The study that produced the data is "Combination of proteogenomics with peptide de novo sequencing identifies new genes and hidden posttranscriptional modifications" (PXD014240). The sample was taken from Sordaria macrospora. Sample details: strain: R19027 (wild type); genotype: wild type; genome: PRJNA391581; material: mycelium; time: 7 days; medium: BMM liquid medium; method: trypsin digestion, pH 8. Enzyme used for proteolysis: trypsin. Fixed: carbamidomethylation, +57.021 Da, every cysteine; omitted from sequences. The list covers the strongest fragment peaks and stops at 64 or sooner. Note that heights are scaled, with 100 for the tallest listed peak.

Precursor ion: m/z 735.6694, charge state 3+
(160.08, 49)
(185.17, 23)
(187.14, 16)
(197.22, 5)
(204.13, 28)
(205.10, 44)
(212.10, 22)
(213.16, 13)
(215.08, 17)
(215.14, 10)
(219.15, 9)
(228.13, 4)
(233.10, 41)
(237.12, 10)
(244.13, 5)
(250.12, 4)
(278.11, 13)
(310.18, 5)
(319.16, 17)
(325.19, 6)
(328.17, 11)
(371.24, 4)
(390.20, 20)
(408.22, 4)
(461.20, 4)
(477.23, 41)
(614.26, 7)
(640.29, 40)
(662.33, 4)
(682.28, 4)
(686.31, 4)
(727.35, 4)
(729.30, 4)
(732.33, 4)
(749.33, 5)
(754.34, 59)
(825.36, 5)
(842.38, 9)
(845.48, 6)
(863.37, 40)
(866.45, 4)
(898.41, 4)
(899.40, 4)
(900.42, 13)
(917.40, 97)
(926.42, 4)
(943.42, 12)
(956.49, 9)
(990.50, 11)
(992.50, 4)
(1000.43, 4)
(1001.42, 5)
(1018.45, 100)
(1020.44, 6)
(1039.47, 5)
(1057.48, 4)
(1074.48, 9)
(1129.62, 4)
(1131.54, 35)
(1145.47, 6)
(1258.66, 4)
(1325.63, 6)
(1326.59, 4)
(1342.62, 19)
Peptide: MTLDKCNPNLTYNYSADGK [high]
Modifications: only the fixed ones
Calculated monoisotopic mass: 2203.9878 Da
Precursor error: -0.6 ppm
Intensity explained: 68%
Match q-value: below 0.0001
Species: Sordaria macrospora
Measured neutral mass: 2203.986 Da
Residues whose order the peaks leave open: M1-T2, L3-D4, K5-C6, P8-N9, G18-K19
Fragment annotation:
(160.08, 49) none
(185.17, 23) none
(187.14, 16) internal-TL-CO
(197.22, 5) none
(204.13, 28) y2
(205.10, 44) a2
(212.10, 22) internal-NP
(213.16, 13) none
(215.08, 17) b2-H2O
(215.14, 10) internal-TL
(219.15, 9) none
(228.13, 4) internal-NL
(233.10, 41) b2
(237.12, 10) none
(244.13, 5) internal-DK
(250.12, 4) internal-YN-CO
(278.11, 13) internal-YN
(310.18, 5) none
(319.16, 17) y3
(325.19, 6) internal-PNL
(328.17, 11) b3-H2O
(371.24, 4) none
(390.20, 20) y4
(408.22, 4) none
(461.20, 4) b4
(477.23, 41) y5
(614.26, 7) none
(640.29, 40) y6
(662.33, 4) none
(682.28, 4) none
(686.31, 4) none
(727.35, 4) none
(729.30, 4) none
(732.33, 4) none
(749.33, 5) b6
(754.34, 59) y7
(825.36, 5) none
(842.38, 9) none
(845.48, 6) none
(863.37, 40) b7
(866.45, 4) none
(898.41, 4) none
(899.40, 4) none
(900.42, 13) none
(917.40, 97) y8
(926.42, 4) none
(943.42, 12) none
(956.49, 9) none
(990.50, 11) none
(992.50, 4) none
(1000.43, 4) y9-H2O
(1001.42, 5) none
(1018.45, 100) y9
(1020.44, 6) none
(1039.47, 5) none
(1057.48, 4) none
(1074.48, 9) b9
(1129.62, 4) none
(1131.54, 35) none
(1145.47, 6) none
(1258.66, 4) none
(1325.63, 6) none
(1326.59, 4) none
(1342.62, 19) y12